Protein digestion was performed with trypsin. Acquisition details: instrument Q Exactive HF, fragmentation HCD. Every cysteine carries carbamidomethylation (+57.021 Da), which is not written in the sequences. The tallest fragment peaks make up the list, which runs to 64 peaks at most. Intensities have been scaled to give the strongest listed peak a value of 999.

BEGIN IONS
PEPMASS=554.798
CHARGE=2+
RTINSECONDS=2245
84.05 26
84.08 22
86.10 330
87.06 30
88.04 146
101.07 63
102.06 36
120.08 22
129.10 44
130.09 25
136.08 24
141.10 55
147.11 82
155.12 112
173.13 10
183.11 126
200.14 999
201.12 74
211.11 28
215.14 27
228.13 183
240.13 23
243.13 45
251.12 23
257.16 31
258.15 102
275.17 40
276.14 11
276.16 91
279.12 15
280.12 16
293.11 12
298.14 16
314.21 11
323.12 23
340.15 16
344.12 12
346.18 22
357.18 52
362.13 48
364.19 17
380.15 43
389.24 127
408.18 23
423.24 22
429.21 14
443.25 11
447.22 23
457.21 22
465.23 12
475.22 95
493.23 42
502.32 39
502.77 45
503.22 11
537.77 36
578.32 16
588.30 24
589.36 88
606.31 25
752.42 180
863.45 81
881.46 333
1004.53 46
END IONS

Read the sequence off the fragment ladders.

Since the precursor at m/z 554.798 has charge 2+, its neutral mass is 1107.581 Da.

Take water plus a proton (19.018) as the start and read the y series from the C-terminus:
y1 147.11: +128.09 = K
y2 276.16: +129.05 = E
y3 389.24: +113.08 = L/I
y4 502.32: +113.08 = L/I
y5 589.36: +87.04 = S
y6 752.42: +163.06 = Y
y7 881.46: +129.04 = E
Last y ion to whole peptide (MH+): 227.13 = a gap consistent with A + R, or L/I + N, or Q + V

b ladder, starting at 1.007 for a proton, read from the N-terminus:
b2 228.13: +227.12 = a gap consistent with A + R, or L/I + N, or Q + V
b3 357.18: +129.05 = E

From these steps alone: <gap 227.12>EYSLLEK. Leu and Ile weigh the same, so both are written L.

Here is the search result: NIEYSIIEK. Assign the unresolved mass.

NI accounts for the 227.12 gap (calc. 227.127).
Its calculated mass is 1107.581 Da, and the precursor gives 1107.581.

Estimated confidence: 0.99
Ion assignments:
E-H2O immonium: 84.05
K-NH3 immonium: 84.08
L/I immonium: 86.10
a1: 87.06
E immonium: 102.06
y1-H2O: 129.10
y1-NH3: 130.09
Y immonium: 136.08
y1: 147.11
int(SI-CO): 173.13
int(SI-H2O): 183.11
a2: 200.14
int(SI): 201.12
b2-NH3: 211.11
int(IE-CO): 215.14
b2: 228.13
int(IE): 243.13
y2-H2O: 258.15
y2: 276.16
int(EY): 293.11
int(SII): 314.21
b3-NH3: 340.15
int(YSI-H2O): 346.18
b3: 357.18
int(EYS-H2O): 362.13
int(YSI): 364.19
int(EYS): 380.15
y3: 389.24
int(SIIE): 443.25
int(IEYS): 493.23
y4: 502.32
b4-NH3: 503.22
y5: 589.36
y6: 752.42
y7-H2O: 863.45
y7: 881.46